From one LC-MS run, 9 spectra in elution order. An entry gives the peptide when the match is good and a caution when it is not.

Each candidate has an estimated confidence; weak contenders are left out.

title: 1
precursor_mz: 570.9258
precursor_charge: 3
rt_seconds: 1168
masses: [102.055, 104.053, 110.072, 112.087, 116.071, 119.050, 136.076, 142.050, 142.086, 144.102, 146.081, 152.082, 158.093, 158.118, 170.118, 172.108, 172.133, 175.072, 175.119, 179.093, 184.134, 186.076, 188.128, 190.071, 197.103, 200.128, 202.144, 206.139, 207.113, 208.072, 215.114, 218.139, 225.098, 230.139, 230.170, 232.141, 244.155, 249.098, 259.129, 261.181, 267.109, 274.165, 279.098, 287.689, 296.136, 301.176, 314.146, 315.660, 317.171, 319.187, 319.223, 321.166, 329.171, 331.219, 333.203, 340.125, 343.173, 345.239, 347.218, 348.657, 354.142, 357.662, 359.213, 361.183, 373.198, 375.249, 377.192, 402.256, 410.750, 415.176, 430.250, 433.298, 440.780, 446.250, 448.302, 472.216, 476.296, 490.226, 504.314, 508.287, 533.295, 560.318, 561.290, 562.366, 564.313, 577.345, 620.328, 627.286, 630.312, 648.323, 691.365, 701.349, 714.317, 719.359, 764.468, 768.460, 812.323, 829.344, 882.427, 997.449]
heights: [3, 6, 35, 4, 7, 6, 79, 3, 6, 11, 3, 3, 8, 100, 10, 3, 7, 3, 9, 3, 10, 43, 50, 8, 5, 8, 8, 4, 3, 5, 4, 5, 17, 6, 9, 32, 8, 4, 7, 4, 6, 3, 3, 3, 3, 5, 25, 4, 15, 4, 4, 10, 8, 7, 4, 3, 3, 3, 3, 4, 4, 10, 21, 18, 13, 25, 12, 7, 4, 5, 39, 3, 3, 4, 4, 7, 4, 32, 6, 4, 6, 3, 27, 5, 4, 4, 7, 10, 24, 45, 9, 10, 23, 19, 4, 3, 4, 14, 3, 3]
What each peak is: 175.119: y1, 232.141: y2, 361.183: y3, 490.226: y4, 627.286: y5, 314.146: y5++, 714.317: y6, 357.662: y6++, 829.344: y7, 415.176: y7++, 359.213: b1, 430.250: b2, 561.290: b3, 648.323: b4, 719.359: b5, 882.427: b6, 997.449: b7, 158.093: y1-NH3, 215.114: y2-NH3, 343.173: y3-H2O, 472.216: y4-H2O, 348.657: y6-H2O++, 812.323: y7-NH3, 630.312: b4-H2O, 701.349: b5-H2O, 331.219: a1, 402.256: a2, 533.295: a3, 620.328: a4, 691.365: a5, 197.103: int(SH-CO), 225.098: int(SH), 249.098: int(HE-H2O), 267.109: int(HE), 279.098: int(YN(deam)), 340.125: int(N(deam)SH), 354.142: int(SHE), 102.055: immonium E, 104.053: immonium M, 110.072: immonium H, 112.087: immonium R-NH3, 136.076: immonium Y, 230.170: cleaved tag
Possible sequences:
#1 (tmt)-EAMSAYN(deam)SHEEGR (0.99)
Mods: a TMT 6/10/11-plex tag on the N-terminus and deamidation on N7 | Mass error: +2.2 ppm | Share of listed intensity explained: 55% | Protein: Glycogen debranching enzyme (Agl, F8VPN4)

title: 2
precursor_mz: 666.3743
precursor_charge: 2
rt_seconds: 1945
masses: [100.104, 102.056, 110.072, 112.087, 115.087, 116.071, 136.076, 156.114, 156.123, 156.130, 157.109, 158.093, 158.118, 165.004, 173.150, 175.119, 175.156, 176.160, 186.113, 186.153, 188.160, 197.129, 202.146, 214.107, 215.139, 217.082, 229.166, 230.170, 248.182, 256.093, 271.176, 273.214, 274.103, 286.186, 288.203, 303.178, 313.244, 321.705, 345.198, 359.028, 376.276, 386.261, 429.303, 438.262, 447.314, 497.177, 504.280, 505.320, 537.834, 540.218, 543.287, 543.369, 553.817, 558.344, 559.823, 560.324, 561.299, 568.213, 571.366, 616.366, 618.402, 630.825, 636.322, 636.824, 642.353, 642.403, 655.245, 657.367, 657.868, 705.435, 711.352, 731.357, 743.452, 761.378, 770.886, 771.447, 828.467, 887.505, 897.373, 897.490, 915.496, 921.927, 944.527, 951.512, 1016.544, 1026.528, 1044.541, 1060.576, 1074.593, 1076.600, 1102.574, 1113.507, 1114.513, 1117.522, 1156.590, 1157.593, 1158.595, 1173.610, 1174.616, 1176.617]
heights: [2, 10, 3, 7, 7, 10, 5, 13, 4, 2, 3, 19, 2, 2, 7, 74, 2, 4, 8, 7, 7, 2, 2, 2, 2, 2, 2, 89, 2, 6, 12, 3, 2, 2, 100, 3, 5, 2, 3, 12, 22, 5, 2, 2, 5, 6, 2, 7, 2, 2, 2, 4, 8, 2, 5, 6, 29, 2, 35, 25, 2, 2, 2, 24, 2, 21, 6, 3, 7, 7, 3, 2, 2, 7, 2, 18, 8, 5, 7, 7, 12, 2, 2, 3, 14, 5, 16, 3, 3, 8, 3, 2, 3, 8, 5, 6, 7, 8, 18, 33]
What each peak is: 175.119: y1, 288.203: y2, 504.280: y4, 561.299: y5, 761.378: y7, 571.366: b2, 642.403: b3, 771.447: b4, 828.467: b5, 915.496: b6, 1044.541: b7, 157.109: y1-H2O, 158.093: y1-NH3, 271.176: y2-NH3, 543.287: y5-H2O, 897.490: b6-H2O, 1026.528: b7-H2O, 543.369: a2, 743.452: a4, 887.505: a6, 1016.544: a7, 657.367: prec-H2O++, 217.082: int(SE), 256.093: int(EGS-H2O), 274.103: int(EGS), 102.056: immonium E, 112.087: immonium R-NH3, 230.170: cleaved tag
Possible sequences:
#1 (tmt)-LK(succ)AEGSEIR (0.90)
Mods: a TMT 6/10/11-plex tag on the N-terminus and succinylation on K2 | Mass error: +3.4 ppm | Share of listed intensity explained: 56% | Protein: Protein disulfide-isomerase (P4hb, P09103)

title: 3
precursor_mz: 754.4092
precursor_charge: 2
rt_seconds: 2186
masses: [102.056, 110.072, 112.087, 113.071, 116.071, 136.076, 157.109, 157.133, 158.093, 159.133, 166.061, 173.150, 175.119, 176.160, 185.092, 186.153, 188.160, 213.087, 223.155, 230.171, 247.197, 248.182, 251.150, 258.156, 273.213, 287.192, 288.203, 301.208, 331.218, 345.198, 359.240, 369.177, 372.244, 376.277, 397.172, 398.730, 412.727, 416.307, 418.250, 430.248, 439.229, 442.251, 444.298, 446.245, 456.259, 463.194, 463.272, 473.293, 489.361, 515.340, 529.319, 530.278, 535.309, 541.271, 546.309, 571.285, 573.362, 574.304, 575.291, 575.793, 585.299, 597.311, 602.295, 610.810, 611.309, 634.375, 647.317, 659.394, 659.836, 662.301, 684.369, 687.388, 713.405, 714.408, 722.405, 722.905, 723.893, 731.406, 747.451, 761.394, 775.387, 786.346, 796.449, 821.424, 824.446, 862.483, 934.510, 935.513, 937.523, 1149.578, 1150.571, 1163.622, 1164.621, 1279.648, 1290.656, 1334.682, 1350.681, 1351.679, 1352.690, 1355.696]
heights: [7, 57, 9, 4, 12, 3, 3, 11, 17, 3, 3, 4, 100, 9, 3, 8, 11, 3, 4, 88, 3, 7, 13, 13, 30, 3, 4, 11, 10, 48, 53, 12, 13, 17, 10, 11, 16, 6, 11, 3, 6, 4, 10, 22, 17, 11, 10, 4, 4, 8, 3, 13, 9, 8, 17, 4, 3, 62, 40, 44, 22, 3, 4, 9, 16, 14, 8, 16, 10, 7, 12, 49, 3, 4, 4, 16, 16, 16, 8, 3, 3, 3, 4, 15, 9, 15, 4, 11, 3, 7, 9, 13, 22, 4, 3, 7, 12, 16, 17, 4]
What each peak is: 175.119: y1, 288.203: y2, 359.240: y3, 456.259: y4, 571.285: y5, 684.369: y6, 821.424: y7, 934.510: y8, 1163.622: y10, 345.198: b1, 446.245: b2, 574.304: b3, 687.388: b4, 824.446: b5, 412.727: b5++, 937.523: b6, 1149.578: b8, 575.291: b8++, 610.810: b9++, 157.109: y1-H2O, 158.093: y1-NH3, 439.229: y4-NH3, 602.295: b9-NH3++, 418.250: a2, 546.309: a3, 659.394: a4, 796.449: a5, 223.155: int(LH-CO), 251.150: int(LH), 397.172: int(LDD(-h2o)A), 463.194: int(HLDD(-h2o)), 110.072: immonium H, 112.087: immonium R-NH3, 230.171: cleaved tag, 575.793: b8++ M+1
Possible sequences:
#1 (tmt)-DTQLHLDD(-h2o)ALR (0.90)
Mods: a TMT 6/10/11-plex tag on the N-terminus and dehydration on D8 | Mass error: +3.0 ppm | Share of listed intensity explained: 58%

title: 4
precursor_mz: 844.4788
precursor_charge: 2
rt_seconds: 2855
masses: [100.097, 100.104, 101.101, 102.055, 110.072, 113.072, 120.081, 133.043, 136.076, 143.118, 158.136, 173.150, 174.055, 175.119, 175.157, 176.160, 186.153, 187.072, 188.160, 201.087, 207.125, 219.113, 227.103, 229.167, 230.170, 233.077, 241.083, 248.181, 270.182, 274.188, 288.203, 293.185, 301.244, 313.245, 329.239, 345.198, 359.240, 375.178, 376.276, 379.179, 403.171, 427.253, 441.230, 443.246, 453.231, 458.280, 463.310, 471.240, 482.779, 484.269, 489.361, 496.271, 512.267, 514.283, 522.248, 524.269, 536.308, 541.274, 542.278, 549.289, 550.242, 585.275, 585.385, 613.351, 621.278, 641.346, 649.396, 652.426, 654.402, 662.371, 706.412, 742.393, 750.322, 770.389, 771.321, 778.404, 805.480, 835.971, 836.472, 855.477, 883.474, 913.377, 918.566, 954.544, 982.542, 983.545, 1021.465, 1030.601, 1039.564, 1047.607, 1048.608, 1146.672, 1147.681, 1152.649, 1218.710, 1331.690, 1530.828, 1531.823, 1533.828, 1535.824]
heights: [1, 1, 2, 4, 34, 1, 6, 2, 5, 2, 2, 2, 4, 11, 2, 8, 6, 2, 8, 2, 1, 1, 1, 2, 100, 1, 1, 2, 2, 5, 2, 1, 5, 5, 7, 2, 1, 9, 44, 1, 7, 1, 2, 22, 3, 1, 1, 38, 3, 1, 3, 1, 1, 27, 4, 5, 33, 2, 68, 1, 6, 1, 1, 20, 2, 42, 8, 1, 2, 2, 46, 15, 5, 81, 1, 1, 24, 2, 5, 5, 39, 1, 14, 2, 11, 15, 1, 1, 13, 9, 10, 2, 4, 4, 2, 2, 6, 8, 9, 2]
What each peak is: 376.276: y1, 536.308: y2, 649.396: y3, 706.412: y4, 805.480: y5, 918.566: y6, 1047.607: y7, 1146.672: y8, 345.198: b1, 471.240: b3, 542.278: b4, 641.346: b5, 770.389: b6, 883.474: b7, 982.542: b8, 1039.564: b9, 1152.649: b10, 453.231: b3-H2O, 524.269: b4-H2O, 443.246: a3, 514.283: a4, 613.351: a5, 742.393: a6, 855.477: a7, 954.544: a8, 835.971: prec-NH3++, 270.182: int(IVG), 102.055: immonium E, 133.043: immonium C(cam), 230.170: cleaved tag, 1048.608: y7 M+1
Possible sequences:
#1 (tmt)-DGS(-h2o)AVEIVGLC(cam)K(tmt) (0.70)
#2 (tmt)-D(-h2o)GSAVEIVGLC(cam)K(tmt) (0.15)
Same sequence; the site is what is uncertain.
Protein: Glycogen debranching enzyme (Agl, F8VPN4)

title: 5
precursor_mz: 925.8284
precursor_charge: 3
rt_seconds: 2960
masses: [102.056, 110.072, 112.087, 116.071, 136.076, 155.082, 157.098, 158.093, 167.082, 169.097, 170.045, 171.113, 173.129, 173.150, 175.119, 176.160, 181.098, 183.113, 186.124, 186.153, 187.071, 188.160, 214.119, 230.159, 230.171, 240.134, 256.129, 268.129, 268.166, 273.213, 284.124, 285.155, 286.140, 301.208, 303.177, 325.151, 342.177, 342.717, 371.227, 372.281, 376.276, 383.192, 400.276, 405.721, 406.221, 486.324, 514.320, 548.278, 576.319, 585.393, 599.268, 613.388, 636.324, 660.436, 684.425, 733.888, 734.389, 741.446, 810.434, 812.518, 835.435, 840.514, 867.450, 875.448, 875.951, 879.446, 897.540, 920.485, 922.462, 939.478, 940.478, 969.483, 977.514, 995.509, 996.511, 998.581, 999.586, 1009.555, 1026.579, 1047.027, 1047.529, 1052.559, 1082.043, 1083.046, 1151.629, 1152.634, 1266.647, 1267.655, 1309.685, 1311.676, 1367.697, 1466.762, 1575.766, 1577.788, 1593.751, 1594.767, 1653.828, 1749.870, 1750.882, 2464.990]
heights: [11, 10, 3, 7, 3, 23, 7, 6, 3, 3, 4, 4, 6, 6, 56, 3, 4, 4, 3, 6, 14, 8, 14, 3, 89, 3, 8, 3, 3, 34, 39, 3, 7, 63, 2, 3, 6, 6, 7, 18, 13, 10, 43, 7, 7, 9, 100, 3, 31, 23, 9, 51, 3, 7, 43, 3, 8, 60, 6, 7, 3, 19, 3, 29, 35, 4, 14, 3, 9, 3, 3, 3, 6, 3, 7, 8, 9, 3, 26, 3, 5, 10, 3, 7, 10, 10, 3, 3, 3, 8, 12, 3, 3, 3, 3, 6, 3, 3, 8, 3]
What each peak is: 175.119: y1, 810.434: y4, 405.721: y4++, 939.478: y5, 1052.559: y6, 1151.629: y7, 576.319: y7++, 1266.647: y8, 1367.697: y9, 1466.762: y10, 733.888: y10++, 875.448: y13++, 1082.043: y18++, 301.208: b1, 400.276: b2, 514.320: b3, 613.388: b4, 684.425: b5, 741.446: b6, 840.514: b7, 897.540: b8, 1026.579: b9, 1309.685: b12, 158.093: y1-NH3, 1009.555: b9-NH3, 273.213: a1, 372.281: a2, 486.324: a3, 585.393: a4, 812.518: a7, 998.581: a9, 155.082: int(PG), 157.098: int(GV), 171.113: int(VA), 186.124: int(VN-CO), 187.071: int(GE), 214.119: int(VN), 268.129: int(VGE-H2O), 284.124: int(GEP), 285.155: int(NVA), 286.140: int(VGE), 342.177: int(NVAG), 383.192: int(VGEP), 599.268: int(PGEVTD), 636.324: int(M(diox)K(tmt)D), 102.056: immonium E, 112.087: immonium R-NH3, 230.171: cleaved tag, 406.221: y4++ M+1, 875.951: y13++ M+1, 940.478: y5 M+1, 999.586: a9 M+1, 1152.634: y7 M+1, 1267.655: y8 M+1
Possible sequences:
#1 (tmt)-AVNVAGVGEPGEVTDVIEM(diox)K(tmt)DR (0.90)
Mods: a TMT 6/10/11-plex tag on the N-terminus, dioxidation on M19 and a TMT 6/10/11-plex tag on K20 | Mass error: +3.9 ppm | Share of listed intensity explained: 82% | Protein: Titin (Ttn, A2ASS6)

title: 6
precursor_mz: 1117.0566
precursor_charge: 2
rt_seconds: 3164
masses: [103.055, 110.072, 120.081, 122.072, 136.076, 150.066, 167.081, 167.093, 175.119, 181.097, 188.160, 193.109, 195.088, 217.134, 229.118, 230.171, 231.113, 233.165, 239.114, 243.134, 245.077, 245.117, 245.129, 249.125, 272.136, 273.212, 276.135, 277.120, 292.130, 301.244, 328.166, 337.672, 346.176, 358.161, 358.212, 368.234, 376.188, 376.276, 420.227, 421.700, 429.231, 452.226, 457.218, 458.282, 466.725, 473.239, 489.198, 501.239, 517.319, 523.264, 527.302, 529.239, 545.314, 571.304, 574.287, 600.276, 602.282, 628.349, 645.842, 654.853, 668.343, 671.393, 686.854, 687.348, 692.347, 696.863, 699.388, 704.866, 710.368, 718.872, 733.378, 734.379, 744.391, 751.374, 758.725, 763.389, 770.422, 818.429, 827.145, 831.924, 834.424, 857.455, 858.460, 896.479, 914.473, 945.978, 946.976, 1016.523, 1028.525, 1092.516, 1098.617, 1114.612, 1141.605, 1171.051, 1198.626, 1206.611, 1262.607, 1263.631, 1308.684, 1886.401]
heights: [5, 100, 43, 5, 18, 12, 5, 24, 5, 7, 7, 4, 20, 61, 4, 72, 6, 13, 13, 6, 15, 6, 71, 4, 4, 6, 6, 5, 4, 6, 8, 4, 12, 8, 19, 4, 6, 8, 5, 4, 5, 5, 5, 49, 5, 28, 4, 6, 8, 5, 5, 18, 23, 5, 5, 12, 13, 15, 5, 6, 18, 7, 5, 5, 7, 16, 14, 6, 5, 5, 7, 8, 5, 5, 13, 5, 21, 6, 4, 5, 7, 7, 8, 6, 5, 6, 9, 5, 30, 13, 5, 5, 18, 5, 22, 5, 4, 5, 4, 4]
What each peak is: 733.378: y6, 1028.525: y9, 1141.605: y10, 571.304: y10++, 458.282: b1, 545.314: b2, 692.347: b3, 763.389: b4, 834.424: b5, 1092.516: b8, 1262.607: b10, 243.134: y2-H2O, 358.161: y3-H2O, 527.302: b2-H2O, 628.349: b3-CH4SO, 699.388: b4-CH4SO, 770.422: b5-CH4SO, 857.455: b6-CH4SO, 914.473: b7-CH4SO, 1198.626: b10-CH4SO, 517.319: a2, 328.166: int(TPF-H2O), 346.176: int(TPF), 358.212: int(PFL), 376.188: int(FLD), 473.239: int(PFLD), 602.282: int(PFLDE), 110.072: immonium H, 120.081: immonium F, 230.171: cleaved tag, 858.460: b6-CH4SO M+1
Possible sequences:
#1 (tmt)-K(succ)SM(ox)AASGNLGHTPFLDEL (0.90)
Mods: a TMT 6/10/11-plex tag on the N-terminus, succinylation on K1 and oxidation on M3 | Mass error: +2.3 ppm | Share of listed intensity explained: 49% | Protein: Cytochrome b-c1 complex subunit 2, mitochondrial (Uqcrc2, Q9DB77)

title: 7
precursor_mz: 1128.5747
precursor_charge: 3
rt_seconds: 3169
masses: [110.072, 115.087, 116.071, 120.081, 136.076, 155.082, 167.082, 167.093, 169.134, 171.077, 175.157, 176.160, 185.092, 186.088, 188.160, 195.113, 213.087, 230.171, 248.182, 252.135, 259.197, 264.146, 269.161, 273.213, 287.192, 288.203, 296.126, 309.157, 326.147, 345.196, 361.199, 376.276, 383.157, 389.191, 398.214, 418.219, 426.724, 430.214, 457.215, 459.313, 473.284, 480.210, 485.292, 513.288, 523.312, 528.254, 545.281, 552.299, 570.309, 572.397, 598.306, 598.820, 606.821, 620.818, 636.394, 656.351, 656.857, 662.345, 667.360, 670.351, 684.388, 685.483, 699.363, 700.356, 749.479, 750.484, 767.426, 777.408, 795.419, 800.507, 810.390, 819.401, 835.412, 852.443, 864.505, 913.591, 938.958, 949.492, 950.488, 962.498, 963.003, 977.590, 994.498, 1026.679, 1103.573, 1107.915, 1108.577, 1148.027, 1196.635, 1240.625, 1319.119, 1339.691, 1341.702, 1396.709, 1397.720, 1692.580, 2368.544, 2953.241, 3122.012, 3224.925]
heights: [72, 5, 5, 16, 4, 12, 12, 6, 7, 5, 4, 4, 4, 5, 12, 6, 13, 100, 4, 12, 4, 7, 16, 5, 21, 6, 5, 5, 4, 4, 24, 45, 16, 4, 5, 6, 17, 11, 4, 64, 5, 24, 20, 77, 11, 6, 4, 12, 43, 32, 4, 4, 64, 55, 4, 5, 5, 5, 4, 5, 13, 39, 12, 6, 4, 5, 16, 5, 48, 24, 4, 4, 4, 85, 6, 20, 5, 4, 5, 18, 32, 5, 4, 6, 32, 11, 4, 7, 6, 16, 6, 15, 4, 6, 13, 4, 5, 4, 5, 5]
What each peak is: 376.276: y1, 523.312: y2, 636.394: y3, 749.479: y4, 864.505: y5, 977.590: y6, 994.498: y15++, 287.192: b1, 513.288: b3, 570.309: b4, 667.360: b5, 795.419: b6, 852.443: b7, 949.492: b8, 1103.573: b10, 1240.625: b11, 620.818: b11++, 1339.691: b12, 670.351: b12++, 1396.709: b13, 459.313: y2-CH4SO, 572.397: y3-CH4SO, 685.483: y4-CH4SO, 800.507: y5-CH4SO, 913.591: y6-CH4SO, 1026.679: y7-CH4SO, 962.498: y15-CH4SO++, 552.299: b4-H2O, 777.408: b6-H2O, 835.412: b7-NH3, 259.197: a1, 485.292: a3, 767.426: a6, 155.082: int(GP), 171.077: int(P(ox)G), 185.092: int(PD-CO), 186.088: int(QG), 195.113: int(PP), 213.087: int(PD), 252.135: int(GPP), 309.157: int(GPPG), 383.157: int(P(ox)GPD), 389.191: int(PPGH), 480.210: int(PP(ox)GPD), 545.281: int(PPGHVG), 110.072: immonium H, 230.171: cleaved tag, 963.003: y15-CH4SO++ M+1
Possible sequences:
#1 (tmt)-GPEGPQGPPGHVGPP(ox)GPDEC(cam)EILDIIM(ox)K(tmt) (0.65)

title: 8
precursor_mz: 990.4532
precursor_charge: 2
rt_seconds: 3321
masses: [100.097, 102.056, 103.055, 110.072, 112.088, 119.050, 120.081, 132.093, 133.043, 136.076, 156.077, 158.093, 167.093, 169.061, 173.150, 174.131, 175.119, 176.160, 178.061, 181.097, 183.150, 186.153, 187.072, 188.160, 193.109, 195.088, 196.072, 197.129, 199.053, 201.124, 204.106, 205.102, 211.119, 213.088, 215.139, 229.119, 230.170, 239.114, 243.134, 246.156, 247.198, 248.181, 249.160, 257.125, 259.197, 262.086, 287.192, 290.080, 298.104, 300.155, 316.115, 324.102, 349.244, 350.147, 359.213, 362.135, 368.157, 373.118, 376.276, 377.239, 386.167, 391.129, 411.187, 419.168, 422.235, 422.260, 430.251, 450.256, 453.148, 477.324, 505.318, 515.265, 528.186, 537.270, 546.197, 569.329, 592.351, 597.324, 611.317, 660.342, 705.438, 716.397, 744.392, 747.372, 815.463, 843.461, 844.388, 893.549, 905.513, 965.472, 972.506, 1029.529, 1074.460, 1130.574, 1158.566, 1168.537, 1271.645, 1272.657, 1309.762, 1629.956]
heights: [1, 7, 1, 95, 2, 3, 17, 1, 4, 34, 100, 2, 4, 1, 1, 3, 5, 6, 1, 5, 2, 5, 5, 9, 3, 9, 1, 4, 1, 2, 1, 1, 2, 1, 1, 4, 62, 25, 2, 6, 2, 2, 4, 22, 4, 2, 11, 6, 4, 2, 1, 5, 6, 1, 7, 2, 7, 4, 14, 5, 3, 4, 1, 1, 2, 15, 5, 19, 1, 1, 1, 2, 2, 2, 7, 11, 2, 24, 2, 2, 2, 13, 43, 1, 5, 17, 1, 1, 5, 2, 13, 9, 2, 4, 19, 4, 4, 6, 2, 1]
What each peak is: 156.077: y1, 257.125: y2, 386.167: y3, 546.197: y4, 287.192: b1, 450.256: b2, 597.324: b3, 744.392: b4, 843.461: b5, 972.506: b6, 1029.529: b7, 1158.566: b8, 1271.645: b9, 239.114: y2-H2O, 368.157: y3-H2O, 528.186: y4-H2O, 259.197: a1, 422.260: a2, 569.329: a3, 716.397: a4, 815.463: a5, 1130.574: a8, 169.061: int(EG-H2O), 187.072: int(EG), 201.124: int(VE-CO), 215.139: int(EL-CO), 229.119: int(VE), 243.134: int(EL), 262.086: int(C(cam)E-CO), 290.080: int(C(cam)E), 298.104: int(EGE-H2O), 300.155: int(GEL), 316.115: int(EGE), 324.102: int(YC(cam)), 373.118: int(C(cam)ET-H2O), 391.129: int(C(cam)ET), 453.148: int(YC(cam)E), 102.056: immonium E, 110.072: immonium H, 120.081: immonium F, 133.043: immonium C(cam), 136.076: immonium Y, 230.170: cleaved tag, 1272.657: b9 M+1
Possible sequences:
#1 (tmt)-GYFFVEGELYC(cam)ETH (0.99)
Mods: a TMT 6/10/11-plex tag on the N-terminus and carbamidomethylation on C11 | Mass error: -2.8 ppm | Share of listed intensity explained: 79% | Protein: PDZ and LIM domain protein 3 (Pdlim3, O70209)

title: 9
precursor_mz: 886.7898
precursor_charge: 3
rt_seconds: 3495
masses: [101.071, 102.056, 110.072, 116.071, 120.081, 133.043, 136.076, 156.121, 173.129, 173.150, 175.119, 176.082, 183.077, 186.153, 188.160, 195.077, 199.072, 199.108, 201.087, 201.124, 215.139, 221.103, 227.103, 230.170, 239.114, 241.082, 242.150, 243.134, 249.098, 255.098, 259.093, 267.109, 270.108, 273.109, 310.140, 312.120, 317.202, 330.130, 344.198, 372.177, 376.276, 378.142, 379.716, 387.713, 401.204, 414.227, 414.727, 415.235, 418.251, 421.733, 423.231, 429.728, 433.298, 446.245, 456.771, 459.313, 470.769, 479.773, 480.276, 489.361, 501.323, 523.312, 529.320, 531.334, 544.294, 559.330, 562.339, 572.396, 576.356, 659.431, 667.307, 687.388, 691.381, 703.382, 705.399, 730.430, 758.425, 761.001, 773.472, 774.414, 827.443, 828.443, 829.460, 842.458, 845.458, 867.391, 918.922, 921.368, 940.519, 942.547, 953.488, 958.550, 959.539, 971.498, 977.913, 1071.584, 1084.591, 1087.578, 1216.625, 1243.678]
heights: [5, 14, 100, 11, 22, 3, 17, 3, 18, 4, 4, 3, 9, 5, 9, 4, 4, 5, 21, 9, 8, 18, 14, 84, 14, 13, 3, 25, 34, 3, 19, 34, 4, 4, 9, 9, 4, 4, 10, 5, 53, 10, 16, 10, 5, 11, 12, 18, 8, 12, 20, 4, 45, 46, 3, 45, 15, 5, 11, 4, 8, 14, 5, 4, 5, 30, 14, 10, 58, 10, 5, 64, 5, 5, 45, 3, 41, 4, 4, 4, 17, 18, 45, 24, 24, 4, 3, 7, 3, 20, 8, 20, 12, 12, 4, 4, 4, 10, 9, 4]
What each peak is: 376.276: y1, 433.298: y2, 576.356: y3, 705.399: y4, 842.458: y5, 421.733: y5++, 971.498: y6, 1084.591: y7, 317.202: b1, 446.245: b2, 559.330: b3, 687.388: b4, 758.425: b5, 845.458: b6, 958.550: b7, 1087.578: b8, 1216.625: b9, 344.198: y4-H2O++, 953.488: y6-H2O, 827.443: b6-H2O, 418.251: a2, 531.334: a3, 730.430: a5, 173.129: int(SL-CO), 183.077: int(EA-H2O), 201.087: int(EA), 201.124: int(SL), 215.139: int(EL-CO), 239.114: int(EH-CO), 241.082: int(EE-H2O), 242.150: int(LQ), 243.134: int(EL), 249.098: int(EH-H2O), 255.098: int(EE(me)-H2O), 259.093: int(EE), 267.109: int(EH), 273.109: int(EE(me)), 312.120: int(EEA-H2O), 330.130: int(EEA), 372.177: int(LEE), 401.204: int(ASLE), 101.071: immonium Q, 102.056: immonium E, 110.072: immonium H, 230.170: cleaved tag, 828.443: b6-H2O M+1
Possible sequences:
#1 (tmt)-SELQASLEEAEASLEHEE(me)GK(tmt) (0.60)
#2 (tmt)-SELQASLEEAEASLEHE(me)EGK(tmt) (0.25)
Same sequence; the site is what is uncertain.
Protein: Myosin-4 (Myh4, Q5SX39)

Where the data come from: organism=Mus musculus. Recorded for this sample: strain: C57BL/6 background; material: tibialis anterior muscle; health: mixed: healthy and Duchenne muscular dystrophy models; time: 80 weeks of age; multiplexed genotypes: wild type, mdx, mdx52 (3 mice each); fraction: IEF fraction 31. Digestion of the proteins employed trypsin. Mass spectrometer: Q Exactive. Fragmentation method: HCD.